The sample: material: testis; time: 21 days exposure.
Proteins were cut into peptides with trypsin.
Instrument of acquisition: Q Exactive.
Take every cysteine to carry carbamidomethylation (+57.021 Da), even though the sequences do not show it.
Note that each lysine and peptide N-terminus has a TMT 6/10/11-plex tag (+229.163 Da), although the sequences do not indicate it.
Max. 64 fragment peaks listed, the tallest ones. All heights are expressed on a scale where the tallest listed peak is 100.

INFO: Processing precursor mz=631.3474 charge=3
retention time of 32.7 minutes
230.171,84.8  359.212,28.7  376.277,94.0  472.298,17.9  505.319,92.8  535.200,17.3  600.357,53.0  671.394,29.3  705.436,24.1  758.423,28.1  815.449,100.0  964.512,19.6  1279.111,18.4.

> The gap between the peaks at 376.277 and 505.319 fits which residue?
The spacing comes out at 129.042. That corresponds to glutamate (E), residue mass 129.043.

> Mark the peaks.
y1 +K	376.277
y2 +E	505.319
y4 +SL	705.436
y7 +SGD	964.512
b1 +E	359.212
b2 +L	472.298
b3 +Q	600.357
b4 +A	671.394
b5 +S	758.423
b6 +G	815.449
tag ion	230.171

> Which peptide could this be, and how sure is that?
ELQASGLSGDSLEK (99%)

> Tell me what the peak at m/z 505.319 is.
The m/z 505.319 peak is y2, meaning the last 2 residues (EK), charge 1+.

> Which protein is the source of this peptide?
Glucose-6-phosphate isomerase (gpia, A0A8M1PDD1), residues 447 to 460.

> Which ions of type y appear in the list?
y1, y2, y4 and y7.

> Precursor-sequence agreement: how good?
The calculated m/z comes out at 631.3507, for an error of -5.3 ppm.